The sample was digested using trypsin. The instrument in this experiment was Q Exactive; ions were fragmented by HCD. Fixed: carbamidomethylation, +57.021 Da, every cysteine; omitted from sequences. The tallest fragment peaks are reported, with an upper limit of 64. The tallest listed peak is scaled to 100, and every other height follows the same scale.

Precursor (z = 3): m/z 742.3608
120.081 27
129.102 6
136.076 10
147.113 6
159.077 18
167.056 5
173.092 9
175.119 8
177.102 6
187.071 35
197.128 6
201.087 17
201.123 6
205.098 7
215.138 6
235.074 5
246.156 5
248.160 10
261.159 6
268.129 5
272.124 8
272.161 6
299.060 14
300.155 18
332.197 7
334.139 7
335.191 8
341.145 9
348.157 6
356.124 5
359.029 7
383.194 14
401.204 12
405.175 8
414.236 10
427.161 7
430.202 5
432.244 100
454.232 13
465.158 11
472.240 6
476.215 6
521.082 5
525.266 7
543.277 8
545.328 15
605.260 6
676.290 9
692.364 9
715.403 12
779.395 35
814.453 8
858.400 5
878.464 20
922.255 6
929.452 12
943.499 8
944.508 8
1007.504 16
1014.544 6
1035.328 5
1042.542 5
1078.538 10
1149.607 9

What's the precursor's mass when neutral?
The calculation (m/z − 1.00728) × 3 returns 2224.061 Da.

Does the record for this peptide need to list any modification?
Yes. To report: oxidation on M17.

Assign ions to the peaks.
immonium F (120.081), y1-H2O (129.102), y1 (147.113), a2 (159.077), internal TA (173.092), internal GF-CO (177.102), b2 (187.071), internal LT-H2O (197.128), internal EA (201.087), internal GF (205.098), internal LT (215.138), internal SM(ox) (235.074), y2 (248.160), internal AEA (272.124), a3 (272.161), b3 (300.155), internal GFE (334.139), y3 (335.191), internal FEA (348.157), b4-H2O (383.194), b4 (401.204), internal AGFE (405.175), y4-H2O (414.236), y4 (432.244), b5-H2O (454.232), b5 (472.240), b6-H2O (525.266), b6 (543.277), y5 (545.328), y6 (692.364), y7 (779.395), b9-H2O (858.400), y8 (878.464), y9 (1007.504), y10-CH4SO (1014.544), y10 (1078.538)

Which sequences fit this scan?
1) DALTAAGFEAEAAEVSM(ox)IPSTK | 99%

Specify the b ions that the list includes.
b2, b3, b4, b5 and b6.

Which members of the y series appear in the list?
y1, y2, y3, y4, y5, y6, y7, y8, y9 and y10.

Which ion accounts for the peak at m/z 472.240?
The peak at m/z 472.240 belongs to b5, i.e. the first 5 residues (DALTA), charge 1+.

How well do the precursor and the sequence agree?
Computed m/z 742.3596, giving +1.6 ppm error.